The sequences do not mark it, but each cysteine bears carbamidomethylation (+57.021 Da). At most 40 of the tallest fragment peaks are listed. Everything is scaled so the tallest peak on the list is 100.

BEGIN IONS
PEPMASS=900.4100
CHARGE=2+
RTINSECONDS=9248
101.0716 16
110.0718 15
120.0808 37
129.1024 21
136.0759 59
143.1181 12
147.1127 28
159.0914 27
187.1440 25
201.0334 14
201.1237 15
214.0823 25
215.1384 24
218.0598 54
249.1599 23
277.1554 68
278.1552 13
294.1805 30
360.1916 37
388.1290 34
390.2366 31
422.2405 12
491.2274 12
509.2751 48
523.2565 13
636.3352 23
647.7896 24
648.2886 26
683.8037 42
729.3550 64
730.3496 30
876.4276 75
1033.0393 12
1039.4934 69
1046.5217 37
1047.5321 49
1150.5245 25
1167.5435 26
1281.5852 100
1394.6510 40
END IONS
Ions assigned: 147.1127 -> y(1) +K, 294.1805 -> y(2) +F, 422.2405 -> y(4) +GA, 509.2751 -> y(5) +S, 729.3550 -> y(7) +GY, 876.4276 -> y(8) +F, 1039.4934 -> y(9) +Y, 1167.5435 -> y(10) +Q, 1281.5852 -> y(11) +N, 1394.6510 -> y(12) +L, 218.0598 -> b(2) +GC, 129.1024 -> y(1)-18, 277.1554 -> y(2)-17, 1150.5245 -> y(10)-17, 388.1290 -> b(4)-18, 187.1440 -> TL-28 internal, 215.1384 -> TL internal, 101.0716 -> imm Q, 120.0808 -> imm F, 136.0759 -> imm Y
Sequence: GCSTLNQYFGYSGAFK (0.99)
Theoretical neutral mass: 1798.7985 Da
Precursor mass error: +3.9 ppm
From protein: Serotransferrin (TF, P02787)
Protein's organism: Homo sapiens
Order not fixed by the main ion series: G1-C2, S3-T4, G10-Y11, G13-A14

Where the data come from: The biological material was derived from Homo sapiens. Recorded for this sample: material: formalin-fixed paraffin-embedded tumor tissue; clinical group: diffuse large B-cell lymphoma; mixed: patient tumor and super-SILAC cell line standard; extract: tryptic peptides, strong anion exchange fractionation. The experiment used HCD for fragmentation.